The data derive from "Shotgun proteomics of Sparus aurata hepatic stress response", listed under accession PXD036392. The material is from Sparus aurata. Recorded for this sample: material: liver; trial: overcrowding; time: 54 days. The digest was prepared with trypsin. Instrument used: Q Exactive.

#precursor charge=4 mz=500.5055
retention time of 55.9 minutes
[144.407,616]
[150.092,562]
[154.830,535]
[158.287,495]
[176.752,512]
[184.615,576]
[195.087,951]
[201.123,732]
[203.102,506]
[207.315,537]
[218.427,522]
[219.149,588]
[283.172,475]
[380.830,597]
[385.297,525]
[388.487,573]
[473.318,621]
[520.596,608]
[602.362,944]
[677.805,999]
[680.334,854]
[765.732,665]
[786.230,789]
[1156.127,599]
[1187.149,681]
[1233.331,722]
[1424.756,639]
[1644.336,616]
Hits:
1. GHVTGIDMTEDQLEVARK (confidence 60%)
2. something else (confidence 40%)
Annotation:
| m/z | ion |
|---|---|
| 195.09 | b2 |
| 473.32 | y4 |
| 602.36 | y5 |
| 680.33 | b7 |